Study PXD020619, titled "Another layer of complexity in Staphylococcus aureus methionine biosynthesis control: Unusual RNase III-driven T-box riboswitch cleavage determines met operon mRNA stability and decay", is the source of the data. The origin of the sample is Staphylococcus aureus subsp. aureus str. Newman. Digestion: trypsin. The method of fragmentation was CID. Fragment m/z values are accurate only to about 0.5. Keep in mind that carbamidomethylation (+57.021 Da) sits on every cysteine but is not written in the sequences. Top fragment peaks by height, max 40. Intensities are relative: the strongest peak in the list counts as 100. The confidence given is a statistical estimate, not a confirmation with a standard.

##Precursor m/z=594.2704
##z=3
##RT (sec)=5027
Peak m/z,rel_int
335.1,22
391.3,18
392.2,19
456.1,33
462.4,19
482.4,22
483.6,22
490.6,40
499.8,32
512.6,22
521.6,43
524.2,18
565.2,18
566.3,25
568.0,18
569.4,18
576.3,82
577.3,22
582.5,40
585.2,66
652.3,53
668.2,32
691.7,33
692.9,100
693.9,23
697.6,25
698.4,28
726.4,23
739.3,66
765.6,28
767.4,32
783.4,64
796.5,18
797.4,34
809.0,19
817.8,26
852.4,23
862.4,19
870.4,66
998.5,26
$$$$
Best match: GHSLGEAMQMSQEFTK
Match probability: 99%
Modified residues: none
Calculated monoisotopic mass: 1779.7920 Da
Intensity explained: 42%
Bonds covered: 7 of 15
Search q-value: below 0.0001
Source protein: Nitrogen fixation protein NifU homolog (nifU, A0A0H3K7P3)
Observed mass: 1779.789 Da
Order not fixed by the main ion series: H2-M8, S11-Q12, E13-F14
Explained peaks:
- y6, 739.3
- y7, 870.4
- b8, 783.4
- y5 or b7, 652.3
- b10²⁺, 521.6
- b9²⁺, 456.1
- b14²⁺, 767.4
- y8²⁺, 499.8
- b15²⁺, 817.8
- y8, 998.5
- y7-H2O, 852.4
- b15-H2O²⁺, 809.0
- b8²⁺, 392.2
- y15²⁺, 862.4
- y9²⁺ or b11²⁺, 565.2
- y4, 524.2